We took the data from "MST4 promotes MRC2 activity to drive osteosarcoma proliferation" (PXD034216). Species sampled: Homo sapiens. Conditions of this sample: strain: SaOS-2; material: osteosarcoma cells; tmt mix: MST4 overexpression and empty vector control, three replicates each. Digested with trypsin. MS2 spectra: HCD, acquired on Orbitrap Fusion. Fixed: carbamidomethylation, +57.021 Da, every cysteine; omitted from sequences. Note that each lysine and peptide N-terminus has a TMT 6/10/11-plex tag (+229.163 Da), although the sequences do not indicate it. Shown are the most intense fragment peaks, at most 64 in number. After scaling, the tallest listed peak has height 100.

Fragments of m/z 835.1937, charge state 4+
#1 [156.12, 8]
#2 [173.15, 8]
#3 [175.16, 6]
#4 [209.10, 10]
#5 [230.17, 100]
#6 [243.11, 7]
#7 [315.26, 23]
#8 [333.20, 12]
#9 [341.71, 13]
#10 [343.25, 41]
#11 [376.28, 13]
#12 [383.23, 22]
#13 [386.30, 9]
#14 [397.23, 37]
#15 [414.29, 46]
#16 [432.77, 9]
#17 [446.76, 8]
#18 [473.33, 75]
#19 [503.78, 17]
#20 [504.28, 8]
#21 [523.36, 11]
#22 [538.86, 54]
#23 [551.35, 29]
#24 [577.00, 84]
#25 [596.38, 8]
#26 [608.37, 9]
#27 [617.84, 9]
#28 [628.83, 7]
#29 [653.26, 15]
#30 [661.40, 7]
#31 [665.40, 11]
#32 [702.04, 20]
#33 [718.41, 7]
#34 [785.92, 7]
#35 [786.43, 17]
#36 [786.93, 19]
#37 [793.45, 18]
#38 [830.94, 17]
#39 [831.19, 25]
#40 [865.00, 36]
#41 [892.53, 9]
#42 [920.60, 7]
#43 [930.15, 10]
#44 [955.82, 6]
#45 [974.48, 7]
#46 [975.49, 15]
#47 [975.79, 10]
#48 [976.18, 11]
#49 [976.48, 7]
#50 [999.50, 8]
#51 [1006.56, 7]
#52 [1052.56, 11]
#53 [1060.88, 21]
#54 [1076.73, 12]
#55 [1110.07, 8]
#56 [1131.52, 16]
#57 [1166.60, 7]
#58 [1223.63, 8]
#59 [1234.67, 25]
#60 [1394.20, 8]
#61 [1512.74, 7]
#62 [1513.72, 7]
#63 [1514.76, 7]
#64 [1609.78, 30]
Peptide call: LAHGGQVNLDMEDHRDEDFVKPK
Certainty: 99%
Other candidates: none close
PTMs: only the fixed ones
Molecular formula: C137[13C]12H236N37[15N]3O44S
Theoretical neutral mass: 3336.7493 Da
Backbone bonds with an ion: 16 of 22
Source protein: NSFL1 cofactor p47 (NSFL1C, Q9UNZ2)
Position in protein: 225-247
Measured neutral mass: 3336.746 Da
Peak identities: 376.28 [y1] | 473.33 [y2] | 1076.73 [y5] | 538.86 [y5^2+] | 596.38 [y6^2+] | 718.41 [y8^2+] | 865.00 [y10^2+] | 577.00 [y10^3+] | 702.04 [y13^3+] | 1110.07 [y14^2+] | 1166.60 [y15^2+] | 1223.63 [y16^2+] | 1394.20 [y20^2+] | 975.49 [y21^3+] | 343.25 [b1] | 414.29 [b2] | 551.35 [b3] | 608.37 [b4] | 665.40 [b5] | 333.20 [b5^2+] | 793.45 [b6] | 397.23 [b6^2+] | 892.53 [b7] | 446.76 [b7^2+] | 1006.56 [b8] | 503.78 [b8^2+] | 1234.67 [b10] | 617.84 [b10^2+] | 1609.78 [b13] | 1131.52 [b18^2+] | 955.82 [b21^3+] | 315.26 [a1] | 386.30 [a2] | 523.36 [a3] | 830.94 [prec-17^4+] | 209.10 [AH internal] | 243.11 [GGQ internal] | 230.17 [intact tag] | 831.19 [prec-17^4+ isotope]